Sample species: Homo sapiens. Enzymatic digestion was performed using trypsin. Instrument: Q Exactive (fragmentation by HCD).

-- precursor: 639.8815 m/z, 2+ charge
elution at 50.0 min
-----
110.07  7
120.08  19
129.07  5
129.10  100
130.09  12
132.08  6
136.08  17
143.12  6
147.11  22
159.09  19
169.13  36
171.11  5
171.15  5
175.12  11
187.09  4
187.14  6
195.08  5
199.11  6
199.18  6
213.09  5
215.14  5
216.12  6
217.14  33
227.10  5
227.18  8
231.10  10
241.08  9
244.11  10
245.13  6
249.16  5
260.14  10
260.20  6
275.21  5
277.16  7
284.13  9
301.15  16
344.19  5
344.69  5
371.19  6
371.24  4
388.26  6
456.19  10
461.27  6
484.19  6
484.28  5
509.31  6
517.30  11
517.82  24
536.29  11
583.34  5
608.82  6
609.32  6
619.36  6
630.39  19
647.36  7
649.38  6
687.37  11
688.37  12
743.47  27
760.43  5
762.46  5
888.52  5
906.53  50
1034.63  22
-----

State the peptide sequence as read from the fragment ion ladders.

Taking the precursor at m/z 639.8815 with its charge of 2+, we get a neutral mass of 1277.748 Da.

y series, read from the C-terminus, beginning at water plus a proton (19.018):
y1 147.11: +128.09 = K
y2 260.20: +113.09 = L/I
y3 388.26: +128.06 = Q
y4 517.30: +129.04 = E
y5 630.39: +113.09 = L/I
y6 743.47: +113.08 = L/I
y7 906.53: +163.06 = Y
y8 1034.63: +128.10 = K
Remainder from the last y ion to MH+: 244.13 = possibly F + P, or L/I + M (order not shown)

b ions, from the N-terminus, starting at a proton (1.007):
b2 245.13: +244.12 = possibly F + P, or L/I + M (order not shown)
b4 536.29: +291.16 = possibly K + Y (order not shown)
b5 649.38: +113.09 = L/I
b6 762.46: +113.08 = L/I

What the steps support is {244.12}KYLLEQLK; they leave the rest open. L is written for L/I.

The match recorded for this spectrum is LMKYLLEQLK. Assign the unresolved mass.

The gap of 244.12 is LM, calculated 244.125.
The whole peptide comes to 1277.742 Da, against 1277.748 measured.

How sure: very strong
Ions assigned: 147.11 is y1 | 260.20 is y2 | 388.26 is y3 | 517.30 is y4 | 630.39 is y5 | 743.47 is y6 | 906.53 is y7 | 1034.63 is y8 | 517.82 is y8^2+ | 583.34 is y9^2+ | 245.13 is b2 | 536.29 is b4 | 649.38 is b5 | 762.46 is b6 | 129.10 is y1-H2O | 130.09 is y1-NH3 | 888.52 is y7-H2O | 509.31 is y8-NH3^2+ | 217.14 is a2 | 484.28 is int LLEQ | 136.08 is imm(Y)